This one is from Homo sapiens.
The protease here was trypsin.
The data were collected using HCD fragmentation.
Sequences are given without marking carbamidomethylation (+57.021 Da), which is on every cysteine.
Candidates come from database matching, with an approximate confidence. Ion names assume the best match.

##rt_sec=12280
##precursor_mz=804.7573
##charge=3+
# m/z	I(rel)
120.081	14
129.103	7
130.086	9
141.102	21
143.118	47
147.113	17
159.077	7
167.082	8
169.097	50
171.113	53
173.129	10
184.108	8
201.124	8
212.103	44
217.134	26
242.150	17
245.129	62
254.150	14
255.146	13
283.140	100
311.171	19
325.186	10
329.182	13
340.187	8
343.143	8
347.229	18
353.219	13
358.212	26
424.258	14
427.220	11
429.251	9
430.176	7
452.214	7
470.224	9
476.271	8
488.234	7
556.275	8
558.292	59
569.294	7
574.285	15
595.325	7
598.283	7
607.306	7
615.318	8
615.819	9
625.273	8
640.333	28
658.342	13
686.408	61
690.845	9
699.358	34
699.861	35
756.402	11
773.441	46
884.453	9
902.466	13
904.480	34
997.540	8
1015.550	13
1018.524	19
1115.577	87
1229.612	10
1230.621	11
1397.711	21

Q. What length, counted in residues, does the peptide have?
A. 23 residues long.

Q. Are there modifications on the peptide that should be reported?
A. Yes. Modification list: deamidation on N6.

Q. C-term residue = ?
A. K = lysine.

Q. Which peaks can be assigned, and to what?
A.
  147.113 y1 +K
  347.229 y3 +SI
  476.271 y4 +E
  686.408 y6 +PL
  773.441 y7 +S
  904.480 y8 +M
  1018.524 y9 +N
  1115.577 y10 +P
  558.292 y10^2
  1229.612 y11 +N
  615.318 y11^2
  1397.711 y13 +PA
  699.358 y13^2
  171.113 b2 +AV
  242.150 b3 +A
  329.182 b4 +S
  658.342 b7 +LN(deam)T
  902.466 b9 +PF
  1015.550 b10 +I
  129.103 y1-H2O
  130.086 y1-NH3
  690.845 y13-NH3^2
  311.171 b4-H2O
  424.258 b5-H2O
  640.333 b7-H2O
  884.453 b9-H2O
  997.540 b10-H2O
  143.118 a2
  141.102 internal-PA-CO
  159.077 internal-AS
  169.097 internal-PA
  173.129 internal-SL-CO
  184.108 internal-NP-CO
  201.124 internal-SL
  212.103 internal-NP
  217.134 internal-PF-CO
  245.129 internal-PF
  283.140 internal-PAN
  340.187 internal-PLE
  343.143 internal-PNM
  358.212 internal-PFI
  427.220 internal-LN(deam)TP
  429.251 internal-FIPA
  430.176 internal-PNMS
  625.273 internal-PANPNM
  120.081 imm(F)
  615.819 y11^2+i
  699.861 y13^2+i
  1230.621 y11+i

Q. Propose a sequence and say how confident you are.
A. AVASLN(deam)TPFIPANPNMSPLESIK (99%)

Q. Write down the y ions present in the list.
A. y1, y3, y4, y6, y7, y8, y9, y10, y11 and y13.

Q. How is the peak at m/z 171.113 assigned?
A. Peak m/z 171.113 -> b2: the first 2 residues (AV), charge 1+.

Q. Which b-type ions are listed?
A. b2, b3, b4, b7, b9 and b10.